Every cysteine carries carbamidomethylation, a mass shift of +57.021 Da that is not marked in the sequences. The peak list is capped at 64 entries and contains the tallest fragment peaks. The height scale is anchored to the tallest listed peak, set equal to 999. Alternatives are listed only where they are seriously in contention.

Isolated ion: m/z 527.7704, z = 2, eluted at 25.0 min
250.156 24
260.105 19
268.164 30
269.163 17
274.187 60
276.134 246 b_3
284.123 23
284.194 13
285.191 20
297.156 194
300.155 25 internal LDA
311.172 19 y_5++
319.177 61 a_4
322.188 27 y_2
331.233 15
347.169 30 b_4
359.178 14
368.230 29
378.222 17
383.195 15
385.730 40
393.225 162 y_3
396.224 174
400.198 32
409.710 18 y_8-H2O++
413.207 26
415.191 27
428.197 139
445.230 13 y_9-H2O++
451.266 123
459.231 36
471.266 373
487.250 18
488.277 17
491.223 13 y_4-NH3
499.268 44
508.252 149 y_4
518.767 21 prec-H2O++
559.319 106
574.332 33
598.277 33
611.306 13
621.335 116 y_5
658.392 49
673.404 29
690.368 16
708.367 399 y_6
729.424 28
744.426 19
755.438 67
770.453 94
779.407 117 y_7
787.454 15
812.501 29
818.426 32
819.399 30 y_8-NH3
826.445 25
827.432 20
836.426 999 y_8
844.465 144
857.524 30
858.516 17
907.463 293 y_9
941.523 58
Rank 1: FAGASLDAFR (0.99)
Modifications: none
Precursor error: +1.8 ppm
Matched intensity: 53%
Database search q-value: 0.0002
Source protein: FHA domain protein (MXAN_3988, Q1D5A5)
Residues: 14-23
Protein's organism: Myxococcus xanthus
Measured neutral mass: 1053.526 Da
Order not shown by the fragments: F9-R10

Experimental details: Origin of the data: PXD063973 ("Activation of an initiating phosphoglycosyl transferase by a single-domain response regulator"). Organism: Myxococcus xanthus DK 1622. Sample conditions: strain: DK1622 background; material: cells. Protein cleavage by trypsin. Fragment spectra were generated by HCD and measured on Orbitrap Exploris 480.